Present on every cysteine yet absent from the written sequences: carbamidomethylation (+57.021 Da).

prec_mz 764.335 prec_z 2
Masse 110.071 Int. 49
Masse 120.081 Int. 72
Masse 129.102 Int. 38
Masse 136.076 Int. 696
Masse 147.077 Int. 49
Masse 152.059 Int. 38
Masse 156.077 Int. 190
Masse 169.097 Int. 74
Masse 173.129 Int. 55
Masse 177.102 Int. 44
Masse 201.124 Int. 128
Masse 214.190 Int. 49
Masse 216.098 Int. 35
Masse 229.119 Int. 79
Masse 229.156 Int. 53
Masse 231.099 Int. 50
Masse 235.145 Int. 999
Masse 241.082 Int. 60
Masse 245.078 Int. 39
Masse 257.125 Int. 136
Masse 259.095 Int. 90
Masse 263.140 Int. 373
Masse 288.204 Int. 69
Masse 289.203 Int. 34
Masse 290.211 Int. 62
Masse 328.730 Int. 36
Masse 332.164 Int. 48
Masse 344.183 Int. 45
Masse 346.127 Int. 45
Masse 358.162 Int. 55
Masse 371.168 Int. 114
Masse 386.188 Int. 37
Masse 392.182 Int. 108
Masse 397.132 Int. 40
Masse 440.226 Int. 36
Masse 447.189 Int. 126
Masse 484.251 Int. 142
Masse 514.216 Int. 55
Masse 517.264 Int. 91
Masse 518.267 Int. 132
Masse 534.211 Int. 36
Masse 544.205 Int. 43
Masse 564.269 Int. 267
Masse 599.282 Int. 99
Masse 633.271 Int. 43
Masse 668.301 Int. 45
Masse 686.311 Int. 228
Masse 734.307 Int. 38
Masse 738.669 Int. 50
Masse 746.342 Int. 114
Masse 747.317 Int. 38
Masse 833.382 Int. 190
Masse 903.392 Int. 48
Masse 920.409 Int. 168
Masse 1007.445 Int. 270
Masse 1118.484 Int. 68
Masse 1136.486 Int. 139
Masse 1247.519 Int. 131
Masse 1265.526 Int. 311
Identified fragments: 110.071 = immonium H | 120.081 = immonium F | 136.076 = immonium Y | 156.077 = y(1)+ | 201.124 = int. VE-CO | 216.098 = int. NT | 229.119 = int. VE | 231.099 = int. EE-CO | 235.145 = a(2)+ | 241.082 = int. EE-H2O | 257.125 = y(2)+ | 259.095 = int. EE | 263.140 = b(2)+ | 346.127 = int. EES | 358.162 = int. VEE | 371.168 = y(3)+ | 392.182 = b(3)+ | 484.251 = y(4)+ | 599.282 = y(5)+ | 633.271 = y(11)++ | 668.301 = y(6)-H2O+ | 686.311 = y(6)+ | 833.382 = y(7)+ | 903.392 = y(8)-NH3+ | 920.409 = y(8)+ | 1007.445 = y(9)+ | 1118.484 = y(10)-H2O+ | 1136.486 = y(10)+ | 1247.519 = y(11)-H2O+ | 1265.526 = y(11)+
Top candidate: YVEESSFSDLNTH
Estimated confidence: 99%
PTMs: none; Formula: C66H94N16O26; Backbone bonds with an ion: 11 of 12; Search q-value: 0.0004; Cleavage: one end was not made by the enzyme

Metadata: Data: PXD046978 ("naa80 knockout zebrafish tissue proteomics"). The origin of the sample is Danio rerio. Recorded for this sample: material: gut; genotype: wild type. The sample was digested using trypsin. Fragmentation was carried out by HCD, with Orbitrap Exploris 480 as the instrument.